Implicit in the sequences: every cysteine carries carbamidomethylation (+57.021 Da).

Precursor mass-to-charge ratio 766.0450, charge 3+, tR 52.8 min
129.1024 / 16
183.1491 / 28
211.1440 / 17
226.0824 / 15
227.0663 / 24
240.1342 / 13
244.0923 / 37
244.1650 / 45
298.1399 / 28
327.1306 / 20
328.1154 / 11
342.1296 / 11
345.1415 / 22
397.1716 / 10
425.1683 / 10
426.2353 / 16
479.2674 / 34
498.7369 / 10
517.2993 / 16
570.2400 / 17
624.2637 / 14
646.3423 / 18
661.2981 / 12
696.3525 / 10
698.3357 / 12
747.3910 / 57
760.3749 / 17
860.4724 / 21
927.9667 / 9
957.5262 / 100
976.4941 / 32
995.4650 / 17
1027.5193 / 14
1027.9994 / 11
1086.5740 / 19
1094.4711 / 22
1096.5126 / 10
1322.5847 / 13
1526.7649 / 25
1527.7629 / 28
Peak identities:
- y2+, 244.17
- y5+, 517.30
- y6+, 646.34
- y7+, 747.39
- y8+, 860.47
- y9+, 957.53
- y9++, 479.27
- y10+, 1086.57
- y14+, 1526.76
- y17++, 927.97
- y18++, 976.49
- b2+, 244.09
- b3+, 345.14
- b9++, 498.74
- y1-H2O+, 129.10
- b2-H2O+, 226.08
- b2-NH3+, 227.07
- b3-H2O+, 327.13
- b3-NH3+, 328.12
- b4-NH3+, 425.17
- b6-H2O+, 624.26
- b10-NH3+, 1094.47
- b12-NH3+, 1322.58
- b12-H2O++, 661.30
- precursor-NH3+++, 760.37
- int PI-CO, 183.15
- int PI, 211.14
- int PAE, 298.14
- int PED, 342.13
- int PAEK, 426.24
- int PEDVE, 570.24
- y14+ iso1, 1527.76
Likeliest peptide: QDTPAEKPEDVEPITETTAPK
Match confidence: 0.99
PTMs: none
Elemental formula: C98H158N24O39
Theoretical neutral mass: 2295.1118 Da
Error: +0.6 ppm
Taxon: Trichoplusia ni
Stretches of unproven order: Q1-D2, A5-K7, P8-E9, D10-V11, T17-A19, P20-K21

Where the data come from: Species sampled: Trichoplusia ni. Recorded for this sample: strain: High Five cells; material: purified recombinant human UBR4/KCMF1/CALM1 complex with copurified insect proteins; extract: HisTrap affinity and size-exclusion purification. The peptides result from digestion with trypsin. The spectra come from Orbitrap Exploris 480, and fragmentation was by HCD.